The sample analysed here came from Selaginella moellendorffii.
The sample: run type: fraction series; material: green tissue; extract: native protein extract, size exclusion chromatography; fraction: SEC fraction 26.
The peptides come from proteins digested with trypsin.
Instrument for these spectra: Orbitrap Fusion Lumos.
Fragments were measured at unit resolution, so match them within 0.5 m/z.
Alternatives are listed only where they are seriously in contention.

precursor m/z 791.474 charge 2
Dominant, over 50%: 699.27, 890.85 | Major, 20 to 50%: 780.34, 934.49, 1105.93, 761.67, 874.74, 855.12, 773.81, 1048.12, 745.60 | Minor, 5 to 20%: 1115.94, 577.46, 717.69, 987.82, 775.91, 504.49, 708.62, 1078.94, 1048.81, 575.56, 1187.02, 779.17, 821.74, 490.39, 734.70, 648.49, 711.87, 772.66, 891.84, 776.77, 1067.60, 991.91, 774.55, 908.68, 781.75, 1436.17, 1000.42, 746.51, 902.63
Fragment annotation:
504.49 y4
575.56 y5
761.67 y7
874.74 y8
987.82 y9
1115.94 y10
1187.02 y11
699.27 y13++
708.62 b7
821.74 b8
908.68 b9
1078.94 b11
1436.17 b14
577.46 b6-H2O
Sequence: ANPLAQILSVAMLLK, confident
Formula: C72H128N18O19S
Backbone bonds with an ion: 10 of 14
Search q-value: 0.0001
Neutral mass: 1580.933 Da